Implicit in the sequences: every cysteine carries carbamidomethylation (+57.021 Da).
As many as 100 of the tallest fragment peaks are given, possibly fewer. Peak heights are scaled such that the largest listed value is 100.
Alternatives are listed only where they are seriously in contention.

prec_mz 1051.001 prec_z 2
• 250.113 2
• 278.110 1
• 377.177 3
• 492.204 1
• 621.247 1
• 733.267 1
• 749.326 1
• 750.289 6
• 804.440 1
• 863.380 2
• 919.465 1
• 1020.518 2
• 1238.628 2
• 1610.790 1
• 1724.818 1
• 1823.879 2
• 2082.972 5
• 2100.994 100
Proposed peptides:
1. NYVDEEIFATDDTVDKVK [very strong]
Formula: C92H141N21O35; Theoretical neutral mass: 2099.9899 Da; Backbone bonds with an ion: 9 of 17; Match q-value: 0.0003; Measured neutral mass: 2099.987 Da; Order not shown by the fragments: N1-Y2, F8-A9, D12-K18
Explained peaks:
250.113 a(2)
278.110 b(2)
377.177 b(3)
492.204 b(4)
621.247 b(5)
733.267 b(6)-NH3
750.289 b(6)
804.440 y(7)
863.380 b(7)
919.465 y(8)
1020.518 y(9)
1238.628 y(11)
1724.818 y(15)
1823.879 y(16)
2100.994 prec

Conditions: Peptides were generated by digestion with trypsin.